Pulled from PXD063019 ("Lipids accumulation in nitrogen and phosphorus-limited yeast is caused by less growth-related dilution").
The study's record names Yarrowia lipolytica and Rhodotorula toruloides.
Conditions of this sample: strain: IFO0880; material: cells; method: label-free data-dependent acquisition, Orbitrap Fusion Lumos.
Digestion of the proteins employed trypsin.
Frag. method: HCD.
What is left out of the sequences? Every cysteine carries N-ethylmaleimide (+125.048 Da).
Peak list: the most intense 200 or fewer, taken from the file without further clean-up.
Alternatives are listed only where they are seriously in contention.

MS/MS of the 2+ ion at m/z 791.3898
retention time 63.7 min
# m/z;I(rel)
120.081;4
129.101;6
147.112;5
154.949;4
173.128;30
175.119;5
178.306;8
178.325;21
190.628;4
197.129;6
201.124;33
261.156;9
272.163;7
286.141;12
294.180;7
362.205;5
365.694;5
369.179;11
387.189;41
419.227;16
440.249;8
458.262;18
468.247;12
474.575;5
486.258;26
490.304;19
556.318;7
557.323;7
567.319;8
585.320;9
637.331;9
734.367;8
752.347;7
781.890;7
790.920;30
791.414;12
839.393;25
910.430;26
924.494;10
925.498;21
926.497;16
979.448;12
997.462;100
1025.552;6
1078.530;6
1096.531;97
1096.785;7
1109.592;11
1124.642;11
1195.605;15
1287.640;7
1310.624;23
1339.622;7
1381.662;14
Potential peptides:
1. SLADVVSASDFAGTNK	99%
Mods: none | Molecular formula: C67H108N18O26 | Precursor error: -2.0 ppm | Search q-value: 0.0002 | Measured neutral mass: 1580.765 Da | Order not fixed by the main ion series: S1-L2, S9-D10, F11-A12
Matched peaks: y1 147.112 | y2 261.156 | y3 362.205 | y4 419.227 | y6 637.331 | y8 839.393 | y9 910.430 | y10 997.462 | y11 1096.531 | y12 1195.605 | y13 1310.624 | y14 1381.662 | b2 201.124 | b3 272.163 | b4 387.189 | b5 486.258 | b6 585.320 | y1-H2O 129.101 | y10-H2O 979.448 | y11-H2O 1078.530 | b4-H2O 369.179 | b5-H2O 468.247 | b6-H2O 567.319 | a2 173.128 | a5 458.262 | ADV internal 286.141 | F immonium 120.081